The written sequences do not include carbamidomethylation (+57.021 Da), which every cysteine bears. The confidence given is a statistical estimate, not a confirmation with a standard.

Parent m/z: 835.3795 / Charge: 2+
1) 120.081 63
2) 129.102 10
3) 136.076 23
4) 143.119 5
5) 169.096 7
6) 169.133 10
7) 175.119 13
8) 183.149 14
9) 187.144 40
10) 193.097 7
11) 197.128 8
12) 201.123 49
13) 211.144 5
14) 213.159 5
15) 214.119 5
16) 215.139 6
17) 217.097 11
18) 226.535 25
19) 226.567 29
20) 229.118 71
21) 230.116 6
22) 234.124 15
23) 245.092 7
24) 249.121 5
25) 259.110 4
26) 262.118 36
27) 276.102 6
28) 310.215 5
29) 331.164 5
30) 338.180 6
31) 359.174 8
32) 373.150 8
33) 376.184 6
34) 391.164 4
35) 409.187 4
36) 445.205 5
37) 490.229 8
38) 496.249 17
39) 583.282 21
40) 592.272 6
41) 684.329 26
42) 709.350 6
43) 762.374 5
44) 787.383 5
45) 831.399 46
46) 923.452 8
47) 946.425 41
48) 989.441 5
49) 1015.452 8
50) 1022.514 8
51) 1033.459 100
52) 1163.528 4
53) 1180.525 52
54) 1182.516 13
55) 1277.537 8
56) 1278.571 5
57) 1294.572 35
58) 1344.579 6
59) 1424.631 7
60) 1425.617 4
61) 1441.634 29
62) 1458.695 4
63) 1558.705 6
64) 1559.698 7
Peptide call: VEFNFSDFTSGTYR [near certain]
Chemical formula: C76H104N18O25
Theoretical neutral mass: 1668.7420 Da
Error: +1.5 ppm
Backbone bonds with an ion: 11 of 13
Neutral mass: 1668.744 Da
Cleavage: one end was not made by the enzyme
Stretches of unproven order: V1-E2, G11-T12
Peak assignments: {"immonium F": 120.081, "immonium Y": 136.076, "y1": 175.119, "a2": 201.123, "b2": 229.118, "FN-CO internal": 234.124, "FT internal": 249.121, "FN internal": 262.118, "y2": 338.180, "EFN-H2O internal": 373.150, "b3": 376.184, "EFN internal": 391.164, "FNF internal": 409.187, "b4": 490.229, "y4": 496.249, "y5": 583.282, "y6": 684.329, "y7": 831.399, "y8": 946.425, "y9-H2O": 1015.452, "y9": 1033.459, "y10": 1180.525, "y11-NH3": 1277.537, "y11": 1294.572, "y12": 1441.634}

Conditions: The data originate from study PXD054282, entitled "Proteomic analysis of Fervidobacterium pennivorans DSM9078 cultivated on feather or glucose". Derived from Fervidobacterium pennivorans DSM 9078. The sample: strain: DSM 9078; genome: CP003260. Peptides were produced with trypsin as the protease. Spectra from Orbitrap Exploris 480.